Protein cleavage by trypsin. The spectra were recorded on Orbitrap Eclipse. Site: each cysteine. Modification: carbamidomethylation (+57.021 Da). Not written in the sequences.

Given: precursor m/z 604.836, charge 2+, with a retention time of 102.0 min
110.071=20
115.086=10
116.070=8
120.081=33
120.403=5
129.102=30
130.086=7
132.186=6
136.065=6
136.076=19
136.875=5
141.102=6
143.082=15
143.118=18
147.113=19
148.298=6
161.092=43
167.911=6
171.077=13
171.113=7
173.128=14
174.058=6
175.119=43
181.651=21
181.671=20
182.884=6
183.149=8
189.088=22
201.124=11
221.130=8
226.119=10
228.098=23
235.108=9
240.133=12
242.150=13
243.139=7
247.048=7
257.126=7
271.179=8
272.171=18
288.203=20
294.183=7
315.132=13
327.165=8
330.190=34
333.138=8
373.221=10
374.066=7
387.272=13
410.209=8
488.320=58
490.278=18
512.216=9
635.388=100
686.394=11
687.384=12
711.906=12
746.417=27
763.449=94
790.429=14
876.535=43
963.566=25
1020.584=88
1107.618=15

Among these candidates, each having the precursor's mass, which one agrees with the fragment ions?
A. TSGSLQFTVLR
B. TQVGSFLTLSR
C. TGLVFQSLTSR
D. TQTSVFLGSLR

Choose A, TSGSLQFTVLR.

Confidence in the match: very high
Peak labels: [(120.081, "F immonium"), (161.092, "a2"), (171.077, "b2-H2O"), (173.128, "internal SL-CO"), (175.119, "y1"), (189.088, "b2"), (201.124, "internal SL"), (228.098, "b3-H2O"), (242.150, "internal LQ"), (271.179, "y2-NH3"), (288.203, "y2"), (315.132, "b4-H2O"), (333.138, "b4"), (373.221, "y6-H2O²⁺"), (387.272, "y3"), (488.320, "y4"), (635.388, "y5"), (746.417, "y6-NH3"), (763.449, "y6"), (876.535, "y7"), (963.566, "y8"), (1020.584, "y9"), (1107.618, "y10")]